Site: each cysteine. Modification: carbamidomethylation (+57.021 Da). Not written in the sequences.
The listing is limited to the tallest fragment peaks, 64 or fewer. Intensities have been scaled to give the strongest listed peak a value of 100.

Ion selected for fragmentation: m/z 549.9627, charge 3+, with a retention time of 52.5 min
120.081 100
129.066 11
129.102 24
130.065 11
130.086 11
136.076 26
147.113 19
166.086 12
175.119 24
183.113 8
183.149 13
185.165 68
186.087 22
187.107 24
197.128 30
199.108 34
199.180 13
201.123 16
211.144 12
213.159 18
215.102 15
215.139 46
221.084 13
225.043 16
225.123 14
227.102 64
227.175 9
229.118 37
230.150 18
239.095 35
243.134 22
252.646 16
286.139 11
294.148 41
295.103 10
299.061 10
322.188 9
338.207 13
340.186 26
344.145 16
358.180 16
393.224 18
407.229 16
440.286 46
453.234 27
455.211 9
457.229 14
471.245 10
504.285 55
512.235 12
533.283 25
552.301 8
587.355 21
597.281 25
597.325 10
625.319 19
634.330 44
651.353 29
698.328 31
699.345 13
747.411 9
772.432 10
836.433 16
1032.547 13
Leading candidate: ELLDVELGQFPIM[Oxidation]K
Confidence in the match: near certain
PTMs: oxidation on M13 | Elemental formula: C75H122N16O23S | Error: +4.4 ppm | Matched intensity: 46% | Backbone bonds with an ion: 8 of 13 | Protein's organism: Aliivibrio salmonicida | Residues whose order the peaks leave open: E1-L2, L3-D4, V5-L7, G8-Q9
Peak labels:
- 120.081: imm. F
- 129.102: y1-H2O
- 130.086: y1-NH3
- 147.113: y1
- 215.139: a2
- 225.123: b2-H2O
- 230.150: y2-CH4SO
- 243.134: b2
- 252.646: y4^2
- 294.148: y2
- 338.207: b3-H2O
- 344.145: int(DVE)
- 358.180: int(PIM[Oxidation])
- 407.229: y3
- 440.286: y4-CH4SO
- 453.234: b4-H2O
- 457.229: int(LDVE)
- 471.245: b4
- 504.285: y4
- 552.301: b5-H2O
- 587.355: y5-CH4SO
- 634.330: y5-NH3
- 651.353: y5
- 772.432: y7-CH4SO
- 836.433: y7

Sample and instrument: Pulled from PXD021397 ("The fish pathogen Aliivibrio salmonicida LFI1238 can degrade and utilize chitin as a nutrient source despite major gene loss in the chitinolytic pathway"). Sample origin: Aliivibrio salmonicida LFI1238. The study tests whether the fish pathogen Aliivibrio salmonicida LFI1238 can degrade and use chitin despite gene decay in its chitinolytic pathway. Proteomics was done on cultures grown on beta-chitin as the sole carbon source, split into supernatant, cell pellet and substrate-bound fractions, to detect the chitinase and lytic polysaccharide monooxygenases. Recorded for this sample: strain: LFI1238; medium: minimal medium with 1% beta-chitin as sole carbon source; time: mid-exponential phase. Proteins were digested with trypsin. Acquisition details: instrument Q Exactive, fragmentation HCD.